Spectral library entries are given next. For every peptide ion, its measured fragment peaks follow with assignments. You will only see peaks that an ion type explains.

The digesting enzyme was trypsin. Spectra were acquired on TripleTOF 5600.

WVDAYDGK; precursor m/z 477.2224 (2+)
mz: 129.102; int: 25; ion: y1-18
mz: 136.076; int: 29; ion: immonium Y
mz: 159.091; int: 73; ion: immonium W
mz: 186.127; int: 21; ion: y2-18
mz: 204.136; int: 33; ion: y2
mz: 258.161; int: 58; ion: a2
mz: 286.157; int: 17; ion: b2
mz: 301.152; int: 10; ion: y3-18
mz: 319.167; int: 38; ion: y3
mz: 464.220; int: 18; ion: y4-18
mz: 468.709; int: 17; ion: p-17(2+)
mz: 482.229; int: 20; ion: y4
mz: 553.263; int: 25; ion: y5
mz: 650.281; int: 11; ion: y6-18
mz: 668.294; int: 100; ion: y6
mz: 767.355; int: 34; ion: y7
How sure: 0.99